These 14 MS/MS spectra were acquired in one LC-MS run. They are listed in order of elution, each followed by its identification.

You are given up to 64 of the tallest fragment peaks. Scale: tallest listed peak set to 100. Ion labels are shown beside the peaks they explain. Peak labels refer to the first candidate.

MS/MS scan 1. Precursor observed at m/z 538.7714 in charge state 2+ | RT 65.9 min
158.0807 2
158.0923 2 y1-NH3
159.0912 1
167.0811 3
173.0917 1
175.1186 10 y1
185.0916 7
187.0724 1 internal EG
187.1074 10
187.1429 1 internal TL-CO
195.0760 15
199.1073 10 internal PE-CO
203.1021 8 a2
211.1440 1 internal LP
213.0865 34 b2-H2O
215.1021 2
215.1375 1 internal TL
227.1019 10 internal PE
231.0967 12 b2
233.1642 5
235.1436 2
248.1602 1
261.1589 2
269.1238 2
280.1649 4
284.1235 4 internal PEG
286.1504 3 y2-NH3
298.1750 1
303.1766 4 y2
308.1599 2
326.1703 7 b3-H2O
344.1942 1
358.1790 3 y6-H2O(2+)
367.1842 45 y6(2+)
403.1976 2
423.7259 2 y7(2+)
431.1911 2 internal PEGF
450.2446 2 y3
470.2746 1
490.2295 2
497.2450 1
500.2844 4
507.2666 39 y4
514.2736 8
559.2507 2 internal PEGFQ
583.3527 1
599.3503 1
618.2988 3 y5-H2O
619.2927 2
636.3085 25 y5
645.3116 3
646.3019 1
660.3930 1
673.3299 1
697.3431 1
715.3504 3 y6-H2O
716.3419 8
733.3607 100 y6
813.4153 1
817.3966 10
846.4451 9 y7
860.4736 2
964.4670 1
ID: ETLPEGFQR
Estimated confidence: 0.99
Close rivals: none found
Modified residues: none | Calculated monoisotopic mass: 1075.5298 Da | From protein: Acetyl-coenzyme A carboxylase carboxyl transferase subunit beta (accD, Q5LLV4) | Order not fixed by the main ion series: E1-T2

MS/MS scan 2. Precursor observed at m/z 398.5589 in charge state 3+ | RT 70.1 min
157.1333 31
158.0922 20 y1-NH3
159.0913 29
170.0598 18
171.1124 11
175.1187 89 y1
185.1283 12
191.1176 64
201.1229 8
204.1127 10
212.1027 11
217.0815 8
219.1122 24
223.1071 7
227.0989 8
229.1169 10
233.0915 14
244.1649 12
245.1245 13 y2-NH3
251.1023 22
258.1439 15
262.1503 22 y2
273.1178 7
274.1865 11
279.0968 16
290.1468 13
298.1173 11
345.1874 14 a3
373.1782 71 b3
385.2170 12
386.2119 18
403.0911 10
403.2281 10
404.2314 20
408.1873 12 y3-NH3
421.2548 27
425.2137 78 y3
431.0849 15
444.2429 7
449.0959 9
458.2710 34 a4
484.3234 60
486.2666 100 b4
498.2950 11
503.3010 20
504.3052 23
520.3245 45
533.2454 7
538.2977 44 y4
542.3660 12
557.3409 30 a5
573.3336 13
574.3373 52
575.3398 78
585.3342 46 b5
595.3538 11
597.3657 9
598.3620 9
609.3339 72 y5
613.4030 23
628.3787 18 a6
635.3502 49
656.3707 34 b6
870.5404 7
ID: RSELVALYSR
Estimated confidence: 0.99
Close rivals: none found
Modified residues: none | Calculated monoisotopic mass: 1192.6564 Da | From protein: phosphoenolpyruvate--protein phosphotransferase (SPO3034, Q5LP18) | Order not fixed by the main ion series: R1-E3

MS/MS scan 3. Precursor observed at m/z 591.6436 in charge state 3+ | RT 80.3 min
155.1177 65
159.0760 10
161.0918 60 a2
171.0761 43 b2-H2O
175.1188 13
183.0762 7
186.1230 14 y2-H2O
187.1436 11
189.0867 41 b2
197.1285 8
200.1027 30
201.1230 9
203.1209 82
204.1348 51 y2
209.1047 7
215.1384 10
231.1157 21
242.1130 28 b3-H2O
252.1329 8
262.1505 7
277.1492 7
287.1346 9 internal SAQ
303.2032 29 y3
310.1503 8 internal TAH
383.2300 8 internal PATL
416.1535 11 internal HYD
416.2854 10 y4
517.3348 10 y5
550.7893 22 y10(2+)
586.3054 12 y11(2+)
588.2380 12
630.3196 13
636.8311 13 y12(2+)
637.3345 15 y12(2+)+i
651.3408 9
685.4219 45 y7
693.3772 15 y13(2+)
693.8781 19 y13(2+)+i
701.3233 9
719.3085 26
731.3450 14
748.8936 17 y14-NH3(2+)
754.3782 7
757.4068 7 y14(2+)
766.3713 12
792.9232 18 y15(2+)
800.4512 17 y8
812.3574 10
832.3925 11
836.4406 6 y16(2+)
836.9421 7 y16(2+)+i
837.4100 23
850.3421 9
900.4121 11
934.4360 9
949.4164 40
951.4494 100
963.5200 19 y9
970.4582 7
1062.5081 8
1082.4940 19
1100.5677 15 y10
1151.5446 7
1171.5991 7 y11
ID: TSAQITAHYDPATLVGK
Estimated confidence: 0.99
Close rivals: none found
Modified residues: none | Calculated monoisotopic mass: 1771.9105 Da | From protein: Chaperonin csaA (csaA, Q5LUZ0) | Order not fixed by the main ion series: P11-A12, G16-K17
Likely interfering peptide: VMNADRFDLT (2+, m/z 591.28): 231.12 (b2); 766.37 (y6); 837.41 (y7); 949.42 (b8); 951.45 (y8); 1062.51 (b9); 1082.49 (y9)

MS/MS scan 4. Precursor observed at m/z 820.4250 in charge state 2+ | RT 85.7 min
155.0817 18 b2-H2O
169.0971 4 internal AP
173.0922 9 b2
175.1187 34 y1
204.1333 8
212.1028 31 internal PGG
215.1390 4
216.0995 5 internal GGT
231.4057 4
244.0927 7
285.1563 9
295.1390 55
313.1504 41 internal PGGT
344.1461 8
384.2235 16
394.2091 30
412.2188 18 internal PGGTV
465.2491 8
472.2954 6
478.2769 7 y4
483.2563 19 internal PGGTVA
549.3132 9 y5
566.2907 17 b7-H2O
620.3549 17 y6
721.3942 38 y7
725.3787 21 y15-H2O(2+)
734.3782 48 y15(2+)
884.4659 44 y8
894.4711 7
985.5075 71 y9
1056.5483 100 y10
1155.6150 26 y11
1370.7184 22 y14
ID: TAPGGTVATYTAAGFVR
Estimated confidence: 0.99
Close rivals: none found
Modified residues: none | Calculated monoisotopic mass: 1638.8366 Da | From protein: MnmC-like methyltransferase domain-containing protein (SPO3553, Q5LML0) | Order not fixed by the main ion series: T1-A2, G4-T6, G14-V16

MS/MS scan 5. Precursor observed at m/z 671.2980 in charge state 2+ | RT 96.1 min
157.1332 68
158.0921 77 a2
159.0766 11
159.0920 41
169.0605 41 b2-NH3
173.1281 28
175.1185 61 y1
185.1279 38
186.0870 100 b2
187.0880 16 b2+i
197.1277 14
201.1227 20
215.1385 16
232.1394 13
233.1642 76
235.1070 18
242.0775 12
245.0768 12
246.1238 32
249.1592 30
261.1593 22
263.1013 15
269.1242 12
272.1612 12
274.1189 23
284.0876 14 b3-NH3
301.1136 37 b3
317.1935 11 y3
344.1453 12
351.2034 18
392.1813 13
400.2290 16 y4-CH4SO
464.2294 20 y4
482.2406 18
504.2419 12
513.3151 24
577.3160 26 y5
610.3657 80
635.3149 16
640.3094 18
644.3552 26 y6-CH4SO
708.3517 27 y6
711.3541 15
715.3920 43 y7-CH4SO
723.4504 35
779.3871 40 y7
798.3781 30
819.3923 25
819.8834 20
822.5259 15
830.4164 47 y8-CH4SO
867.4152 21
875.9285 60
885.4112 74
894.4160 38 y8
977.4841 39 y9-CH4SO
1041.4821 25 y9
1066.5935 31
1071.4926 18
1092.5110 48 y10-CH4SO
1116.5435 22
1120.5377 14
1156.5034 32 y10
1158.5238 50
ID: NADFDAMLM(+15.99)AAR
Estimated confidence: 0.98
Close rivals: none found
Modified residues: oxidation on M9 | Calculated monoisotopic mass: 1340.5853 Da | From protein: Peptide/nickel/opine uptake family ABC transporter, periplasmic substrate-binding protein (SPO2995, Q5LP55) | Order not fixed by the main ion series: N1-A2
Likely interfering peptide: YLDEVLPGAPLR (2+, m/z 671.87): 392.18 (b3); 513.32 (y5); 610.37 (y6); 723.45 (y7); 1066.59 (y10)

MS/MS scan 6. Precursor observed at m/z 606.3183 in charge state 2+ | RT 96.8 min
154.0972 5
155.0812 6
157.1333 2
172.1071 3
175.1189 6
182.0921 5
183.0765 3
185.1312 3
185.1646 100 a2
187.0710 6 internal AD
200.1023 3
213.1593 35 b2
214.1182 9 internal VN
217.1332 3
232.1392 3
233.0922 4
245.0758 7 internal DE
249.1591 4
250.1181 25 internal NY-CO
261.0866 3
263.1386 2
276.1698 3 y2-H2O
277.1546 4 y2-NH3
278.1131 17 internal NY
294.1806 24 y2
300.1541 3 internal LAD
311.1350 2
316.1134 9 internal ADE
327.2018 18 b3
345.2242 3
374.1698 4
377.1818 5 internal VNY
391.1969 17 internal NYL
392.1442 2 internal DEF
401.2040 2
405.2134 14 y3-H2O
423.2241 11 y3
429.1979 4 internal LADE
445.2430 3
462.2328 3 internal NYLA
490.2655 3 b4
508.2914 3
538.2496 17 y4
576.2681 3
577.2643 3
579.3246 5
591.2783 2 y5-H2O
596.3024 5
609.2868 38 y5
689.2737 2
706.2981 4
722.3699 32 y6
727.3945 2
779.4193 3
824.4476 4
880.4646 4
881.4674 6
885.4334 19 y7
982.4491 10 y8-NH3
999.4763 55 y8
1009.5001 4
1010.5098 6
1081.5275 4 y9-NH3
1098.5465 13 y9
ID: IVNYLADEFK
Estimated confidence: 0.99
Close rivals: none found
Modified residues: none | Calculated monoisotopic mass: 1210.6234 Da | From protein: Chaperone protein DnaK (dnaK, Q5LWJ6) | Order not fixed by the main ion series: F9-K10

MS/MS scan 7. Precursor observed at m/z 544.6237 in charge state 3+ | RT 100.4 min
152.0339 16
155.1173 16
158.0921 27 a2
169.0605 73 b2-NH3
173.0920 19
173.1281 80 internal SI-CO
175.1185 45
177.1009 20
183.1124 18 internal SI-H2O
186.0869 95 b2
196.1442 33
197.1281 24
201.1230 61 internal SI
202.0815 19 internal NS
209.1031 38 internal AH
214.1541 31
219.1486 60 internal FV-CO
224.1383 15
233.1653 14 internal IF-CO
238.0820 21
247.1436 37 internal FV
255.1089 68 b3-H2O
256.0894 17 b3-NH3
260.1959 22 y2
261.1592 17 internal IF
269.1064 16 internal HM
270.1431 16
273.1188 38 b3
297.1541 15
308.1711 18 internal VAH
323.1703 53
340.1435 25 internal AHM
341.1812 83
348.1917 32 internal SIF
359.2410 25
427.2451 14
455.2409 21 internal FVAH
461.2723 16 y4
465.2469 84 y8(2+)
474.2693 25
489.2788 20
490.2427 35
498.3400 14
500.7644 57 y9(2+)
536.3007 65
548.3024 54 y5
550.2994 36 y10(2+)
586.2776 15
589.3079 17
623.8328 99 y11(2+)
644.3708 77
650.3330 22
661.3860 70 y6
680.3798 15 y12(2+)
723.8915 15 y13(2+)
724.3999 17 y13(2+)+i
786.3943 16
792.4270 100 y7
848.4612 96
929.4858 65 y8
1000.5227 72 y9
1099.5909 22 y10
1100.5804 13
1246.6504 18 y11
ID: ANSIFVAHMISNSLK
Estimated confidence: 0.99
Close rivals: none found
Modified residues: none | Calculated monoisotopic mass: 1630.8501 Da | From protein: Nucleotidyltransferase/CBS/cyclic nucleotide-binding domain protein (SPO1809, Q5LSF9) | Order not fixed by the main ion series: A1-N2, N12-S13, L14-K15

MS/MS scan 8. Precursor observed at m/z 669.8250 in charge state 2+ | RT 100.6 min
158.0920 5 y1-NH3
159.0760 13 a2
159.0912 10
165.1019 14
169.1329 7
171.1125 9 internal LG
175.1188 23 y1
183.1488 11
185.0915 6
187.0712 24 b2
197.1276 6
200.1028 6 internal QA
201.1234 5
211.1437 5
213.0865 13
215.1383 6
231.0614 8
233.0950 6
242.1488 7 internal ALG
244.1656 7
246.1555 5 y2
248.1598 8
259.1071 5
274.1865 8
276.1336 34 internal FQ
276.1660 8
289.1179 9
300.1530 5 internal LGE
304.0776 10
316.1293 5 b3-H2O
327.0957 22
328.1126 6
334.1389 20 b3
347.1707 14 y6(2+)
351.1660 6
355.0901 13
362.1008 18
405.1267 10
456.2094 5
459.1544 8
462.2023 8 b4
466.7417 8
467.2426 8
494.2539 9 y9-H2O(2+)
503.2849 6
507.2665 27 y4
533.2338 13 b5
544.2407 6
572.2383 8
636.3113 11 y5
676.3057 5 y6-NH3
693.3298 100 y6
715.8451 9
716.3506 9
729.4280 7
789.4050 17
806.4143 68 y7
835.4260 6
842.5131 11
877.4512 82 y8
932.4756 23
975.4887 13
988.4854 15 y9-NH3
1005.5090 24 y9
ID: DAFQALGEFNAR
Estimated confidence: 0.99
Close rivals: none found
Modified residues: none | Calculated monoisotopic mass: 1337.6364 Da | From protein: Amidase, hydantoinase/carbamoylase family (SPO3304, Q5LNA8) | Order not fixed by the main ion series: D1-A2, F9-N10

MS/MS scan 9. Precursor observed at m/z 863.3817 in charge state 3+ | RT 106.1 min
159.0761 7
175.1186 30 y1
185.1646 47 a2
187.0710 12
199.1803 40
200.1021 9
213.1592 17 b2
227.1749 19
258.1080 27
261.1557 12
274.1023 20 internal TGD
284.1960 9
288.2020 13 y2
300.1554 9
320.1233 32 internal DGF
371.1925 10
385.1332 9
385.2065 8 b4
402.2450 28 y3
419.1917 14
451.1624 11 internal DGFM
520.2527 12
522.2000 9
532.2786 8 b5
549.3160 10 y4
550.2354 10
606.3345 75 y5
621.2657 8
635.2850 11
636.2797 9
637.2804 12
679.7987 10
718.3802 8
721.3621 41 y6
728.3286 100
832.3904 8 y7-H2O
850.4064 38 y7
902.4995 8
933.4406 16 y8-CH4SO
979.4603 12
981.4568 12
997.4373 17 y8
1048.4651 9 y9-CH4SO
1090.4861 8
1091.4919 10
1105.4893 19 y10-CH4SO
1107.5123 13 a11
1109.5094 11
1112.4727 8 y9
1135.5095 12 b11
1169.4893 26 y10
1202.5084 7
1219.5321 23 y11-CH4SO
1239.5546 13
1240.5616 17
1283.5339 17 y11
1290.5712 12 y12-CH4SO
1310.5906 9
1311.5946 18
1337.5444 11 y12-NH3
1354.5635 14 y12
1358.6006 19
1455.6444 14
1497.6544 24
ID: VIDGFMAQTGDVANGDM(+15.99)EDGFNIR
Estimated confidence: 0.99
Close rivals: none found
Modified residues: oxidation on M17 | Calculated monoisotopic mass: 2587.1319 Da | From protein: Peptidyl-prolyl cis-trans isomerase (SPO2234, Q5LR95) | Order not fixed by the main ion series: V1-I2, D3-G4, M6-D11

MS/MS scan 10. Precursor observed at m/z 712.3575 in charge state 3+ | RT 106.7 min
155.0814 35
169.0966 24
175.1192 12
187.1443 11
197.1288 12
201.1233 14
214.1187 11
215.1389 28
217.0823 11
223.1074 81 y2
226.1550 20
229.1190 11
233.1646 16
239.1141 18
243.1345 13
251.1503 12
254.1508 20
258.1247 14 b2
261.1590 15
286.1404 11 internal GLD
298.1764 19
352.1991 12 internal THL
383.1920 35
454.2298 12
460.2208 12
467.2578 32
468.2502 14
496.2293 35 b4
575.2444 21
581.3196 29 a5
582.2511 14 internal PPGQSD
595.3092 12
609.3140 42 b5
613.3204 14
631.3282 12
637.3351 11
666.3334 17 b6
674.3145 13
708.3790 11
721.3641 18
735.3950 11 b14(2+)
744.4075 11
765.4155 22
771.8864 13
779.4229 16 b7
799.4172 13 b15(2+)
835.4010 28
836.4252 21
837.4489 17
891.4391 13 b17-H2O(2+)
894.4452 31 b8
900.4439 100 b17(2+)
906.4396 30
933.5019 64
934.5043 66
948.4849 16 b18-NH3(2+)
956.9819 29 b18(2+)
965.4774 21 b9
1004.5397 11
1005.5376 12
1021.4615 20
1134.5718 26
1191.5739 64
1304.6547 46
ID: AWTHLGLDAPRPPGQSDLFG
Estimated confidence: 0.99
Close rivals: none found
Modified residues: none | Calculated monoisotopic mass: 2134.0596 Da | From protein: Holliday junction branch migration complex subunit RuvB (ruvB, Q5LNT8) | Order not fixed by the main ion series: A1-W2, T3-H4, P10-G14, S16-D17, F19-G20

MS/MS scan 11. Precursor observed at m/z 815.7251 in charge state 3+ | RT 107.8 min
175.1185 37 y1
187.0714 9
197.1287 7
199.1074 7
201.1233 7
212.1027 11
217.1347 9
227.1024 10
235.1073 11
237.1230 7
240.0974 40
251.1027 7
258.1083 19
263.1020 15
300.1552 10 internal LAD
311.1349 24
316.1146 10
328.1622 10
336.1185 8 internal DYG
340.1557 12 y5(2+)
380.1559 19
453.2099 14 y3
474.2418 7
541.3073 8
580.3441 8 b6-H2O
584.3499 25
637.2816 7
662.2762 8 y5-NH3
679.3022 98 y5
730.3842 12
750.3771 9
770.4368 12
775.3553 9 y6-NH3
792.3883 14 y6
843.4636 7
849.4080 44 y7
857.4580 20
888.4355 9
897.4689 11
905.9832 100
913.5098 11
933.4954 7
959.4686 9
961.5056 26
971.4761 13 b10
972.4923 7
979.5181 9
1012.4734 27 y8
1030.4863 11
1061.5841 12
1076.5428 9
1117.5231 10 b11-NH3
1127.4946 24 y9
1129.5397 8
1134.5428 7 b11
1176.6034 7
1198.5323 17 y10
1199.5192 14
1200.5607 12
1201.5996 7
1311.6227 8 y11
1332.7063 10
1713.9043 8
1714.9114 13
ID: LGVQTVSDNGYLADYGLPEYDR
Estimated confidence: 0.90
Close rivals: none found
Modified residues: none | Calculated monoisotopic mass: 2444.1496 Da | From protein: LPS-assembly protein LptD (lptD, Q5LQN3) | Order not fixed by the main ion series: L1-G10, P18-E19, Y20-D21
Likely interfering peptide: EQAC(+57.02)FPPGNLGVDKYWPVVNR (3+, m/z 816.07): 258.11 (b2); 584.35 (y5); 933.50 (y7); 1061.58 (y8); 1332.71 (y11); 1713.90 (y15)

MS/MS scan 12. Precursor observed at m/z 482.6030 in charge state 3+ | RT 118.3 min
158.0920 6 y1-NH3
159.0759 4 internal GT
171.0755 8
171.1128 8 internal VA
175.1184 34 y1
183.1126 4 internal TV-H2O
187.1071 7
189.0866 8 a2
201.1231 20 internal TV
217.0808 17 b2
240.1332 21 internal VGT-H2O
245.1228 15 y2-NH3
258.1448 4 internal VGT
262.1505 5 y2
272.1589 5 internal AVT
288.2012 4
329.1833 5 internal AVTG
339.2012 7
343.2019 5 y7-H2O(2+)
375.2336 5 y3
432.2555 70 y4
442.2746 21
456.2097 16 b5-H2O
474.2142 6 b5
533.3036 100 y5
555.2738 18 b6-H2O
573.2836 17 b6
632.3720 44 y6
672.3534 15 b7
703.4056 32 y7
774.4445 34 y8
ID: TDVGTVVAAVTGLSR
Estimated confidence: 0.99
Close rivals: none found
Modified residues: none | Calculated monoisotopic mass: 1444.7886 Da | From protein: ABC transporter, permease protein (SPO1245, Q5LU14) | Order not fixed by the main ion series: T1-D2, V3-T5

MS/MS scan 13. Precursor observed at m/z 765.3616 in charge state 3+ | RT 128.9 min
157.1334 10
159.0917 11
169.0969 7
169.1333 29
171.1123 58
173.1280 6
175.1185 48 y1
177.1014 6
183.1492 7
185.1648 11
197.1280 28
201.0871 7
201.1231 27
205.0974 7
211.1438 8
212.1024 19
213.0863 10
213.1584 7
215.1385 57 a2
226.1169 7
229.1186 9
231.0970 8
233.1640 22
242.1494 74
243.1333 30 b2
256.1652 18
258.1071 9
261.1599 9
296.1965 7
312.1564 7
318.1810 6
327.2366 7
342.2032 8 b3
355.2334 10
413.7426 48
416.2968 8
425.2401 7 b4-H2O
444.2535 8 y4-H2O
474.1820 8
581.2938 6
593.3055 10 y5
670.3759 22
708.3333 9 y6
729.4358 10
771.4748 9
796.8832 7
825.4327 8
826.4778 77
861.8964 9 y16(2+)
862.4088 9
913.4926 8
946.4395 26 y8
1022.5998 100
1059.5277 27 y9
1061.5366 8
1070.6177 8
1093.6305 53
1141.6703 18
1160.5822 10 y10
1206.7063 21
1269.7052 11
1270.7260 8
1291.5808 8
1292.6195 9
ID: EIVTEMGATAMTITHDMTSVR
Estimated confidence: 0.90
Close rivals: none found
Modified residues: none | Calculated monoisotopic mass: 2293.0752 Da | From protein: ABC transporter, ATP-binding protein (SPO2672, Q5LQ24) | Order not fixed by the main ion series: E1-I2, T4-E5, M6-M11, T14-H15, M17-V20
Likely interfering peptide: VAALLSGDVDFIAPVPPTDLKR (3+, m/z 765.43): 171.11 (b2); 242.15 (b3); 355.23 (b4); 416.30 (y3); 826.48 (y7); 1022.60 (y9); 1093.63 (y10)

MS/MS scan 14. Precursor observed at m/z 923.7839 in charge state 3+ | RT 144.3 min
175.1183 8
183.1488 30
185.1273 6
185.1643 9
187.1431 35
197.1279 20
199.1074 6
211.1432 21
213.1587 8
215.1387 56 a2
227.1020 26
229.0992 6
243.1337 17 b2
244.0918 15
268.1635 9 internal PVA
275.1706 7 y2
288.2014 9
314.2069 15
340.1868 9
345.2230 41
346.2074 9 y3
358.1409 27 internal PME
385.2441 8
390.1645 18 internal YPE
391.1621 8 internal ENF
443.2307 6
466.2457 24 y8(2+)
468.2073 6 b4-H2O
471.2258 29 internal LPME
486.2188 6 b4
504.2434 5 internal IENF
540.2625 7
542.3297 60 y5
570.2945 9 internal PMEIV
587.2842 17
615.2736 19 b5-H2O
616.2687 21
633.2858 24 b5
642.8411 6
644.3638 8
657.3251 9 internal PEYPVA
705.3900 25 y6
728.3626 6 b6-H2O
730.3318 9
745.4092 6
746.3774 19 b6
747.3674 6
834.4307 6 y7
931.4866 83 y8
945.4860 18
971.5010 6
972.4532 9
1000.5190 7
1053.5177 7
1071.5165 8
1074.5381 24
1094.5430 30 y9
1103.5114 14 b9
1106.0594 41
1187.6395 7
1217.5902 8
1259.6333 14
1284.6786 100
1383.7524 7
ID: EIENFLPMEIVC(+57.02)SLYPEYPVAQK
Estimated confidence: 0.99
Close rivals: none found
Modified residues: carbamidomethylation on C12 | Calculated monoisotopic mass: 2768.3441 Da | From protein: Uncharacterized protein (HW564_12295, A0A850LIG3) | Order not fixed by the main ion series: E1-I2, E3-N4, P7-E9, I10-L14, P19-V20, Q22-K23
Likely interfering peptide: TLVALDDDEVVTLVPLEAETALDGLR (3+, m/z 923.17): 175.12 (y1); 288.20 (y2); 314.21 (b3); 345.22 (y3); 385.24 (b4); 972.45 (b9); 1071.52 (b10); 1074.54 (y10); 1284.68 (y12); 1383.75 (y13)

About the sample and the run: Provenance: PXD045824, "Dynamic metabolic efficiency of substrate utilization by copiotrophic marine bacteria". Species in the dataset: Alteromonas macleodii and Ruegeria pomeroyi DSS-3. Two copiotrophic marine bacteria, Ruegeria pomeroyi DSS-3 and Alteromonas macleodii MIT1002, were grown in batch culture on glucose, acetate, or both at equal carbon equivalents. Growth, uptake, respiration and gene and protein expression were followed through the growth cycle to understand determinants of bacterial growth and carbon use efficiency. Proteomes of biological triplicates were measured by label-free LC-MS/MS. Sample details: strain: DSS-3; material: cells; medium: acetate. The peptides result from digestion with trypsin. Data acquired on Orbitrap Fusion.